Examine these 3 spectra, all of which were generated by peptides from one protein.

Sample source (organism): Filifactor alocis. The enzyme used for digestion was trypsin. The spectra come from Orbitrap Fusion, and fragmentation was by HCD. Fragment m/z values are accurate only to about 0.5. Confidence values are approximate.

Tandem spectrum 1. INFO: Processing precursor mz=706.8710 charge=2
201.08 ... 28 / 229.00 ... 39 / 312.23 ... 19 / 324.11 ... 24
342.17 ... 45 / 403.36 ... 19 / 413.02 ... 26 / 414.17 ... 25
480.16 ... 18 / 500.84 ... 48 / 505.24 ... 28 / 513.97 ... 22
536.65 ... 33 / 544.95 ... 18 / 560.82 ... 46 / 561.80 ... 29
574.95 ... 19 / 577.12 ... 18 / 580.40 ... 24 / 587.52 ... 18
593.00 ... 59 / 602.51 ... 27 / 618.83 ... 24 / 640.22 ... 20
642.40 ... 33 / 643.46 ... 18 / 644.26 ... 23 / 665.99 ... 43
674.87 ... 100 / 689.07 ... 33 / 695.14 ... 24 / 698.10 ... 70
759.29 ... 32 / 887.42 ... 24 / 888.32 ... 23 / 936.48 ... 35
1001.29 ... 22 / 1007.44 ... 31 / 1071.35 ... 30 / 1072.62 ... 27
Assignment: EVIALQDM(ox)GHKR, probability 99%
Ion assignments: 201.08 (a2); 229.00 (b2); 324.11 (b3-H2O); 342.17 (b3); 413.02 (b4); 480.16 (y4-NH3); 500.84 (y8(2+)); 536.65 (y9(2+)); 593.00 (y10(2+)); 642.40 (y11(2+)); 644.26 (y5); 698.10 (precursor-H2O(2+)); 759.29 (y6); 887.42 (y7); 1071.35 (y9)

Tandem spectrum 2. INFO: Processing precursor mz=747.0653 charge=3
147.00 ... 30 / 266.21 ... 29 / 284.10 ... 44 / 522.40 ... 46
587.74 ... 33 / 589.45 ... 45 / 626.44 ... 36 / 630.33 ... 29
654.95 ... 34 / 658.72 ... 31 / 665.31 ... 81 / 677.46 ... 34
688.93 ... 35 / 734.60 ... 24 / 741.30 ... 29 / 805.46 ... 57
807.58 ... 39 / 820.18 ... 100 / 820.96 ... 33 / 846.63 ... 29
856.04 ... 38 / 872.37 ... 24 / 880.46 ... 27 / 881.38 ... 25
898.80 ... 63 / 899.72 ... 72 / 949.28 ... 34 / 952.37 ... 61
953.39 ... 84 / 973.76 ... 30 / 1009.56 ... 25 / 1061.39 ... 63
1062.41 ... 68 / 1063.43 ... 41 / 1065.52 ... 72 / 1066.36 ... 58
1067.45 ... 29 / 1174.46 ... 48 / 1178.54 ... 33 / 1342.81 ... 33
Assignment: KLEQAGIGTYILFQETYHK, probability 99%
Ion assignments: 147.00 (y1); 266.21 (y2-H2O); 284.10 (y2); 522.40 (b10-H2O(2+)); 587.74 (b11(2+)); 677.46 (y5); 805.46 (y6); 846.63 (b15(2+)); 880.46 (b9-H2O); 952.37 (y7); 1061.39 (b10); 1065.52 (y8); 1066.36 (y8+i); 1174.46 (b11); 1178.54 (y9)

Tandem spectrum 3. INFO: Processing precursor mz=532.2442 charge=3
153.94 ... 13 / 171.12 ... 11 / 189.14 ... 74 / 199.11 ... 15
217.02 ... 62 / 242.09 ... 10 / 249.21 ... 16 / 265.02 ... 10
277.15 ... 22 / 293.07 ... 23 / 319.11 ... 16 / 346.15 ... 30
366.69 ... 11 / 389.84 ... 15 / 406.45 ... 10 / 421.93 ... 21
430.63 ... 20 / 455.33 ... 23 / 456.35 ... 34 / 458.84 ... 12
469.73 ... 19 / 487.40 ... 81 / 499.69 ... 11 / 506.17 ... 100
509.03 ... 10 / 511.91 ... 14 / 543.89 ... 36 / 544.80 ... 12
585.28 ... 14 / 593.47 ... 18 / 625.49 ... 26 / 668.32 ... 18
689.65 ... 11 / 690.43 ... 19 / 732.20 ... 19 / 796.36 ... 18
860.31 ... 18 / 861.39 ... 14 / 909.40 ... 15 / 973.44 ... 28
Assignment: SEEYILQM(ox)EHGSR, probability 99%
Ion assignments: 189.14 (a2); 199.11 (b2-H2O); 217.02 (b2); 293.07 (y5(2+)); 319.11 (y3); 346.15 (b3); 366.69 (y6(2+)); 430.63 (y7(2+)); 456.35 (y4); 487.40 (y8(2+)); 506.17 (b8(2+)); 509.03 (b4); 543.89 (y9(2+)); 585.28 (y5); 625.49 (y10(2+)); 689.65 (y11(2+)); 732.20 (y6); 860.31 (y7); 973.44 (y8)

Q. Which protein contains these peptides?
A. Iron-only hydrogenase maturation rSAM protein HydG (hydG, D6GSQ0).

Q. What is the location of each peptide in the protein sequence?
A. EVIALQDMGHKR (127-138), KLEQAGIGTYILFQETYHK (189-207), SEEYILQMEHGSR (458-470).

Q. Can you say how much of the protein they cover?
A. Out of 474 residues, 44; that is 9%.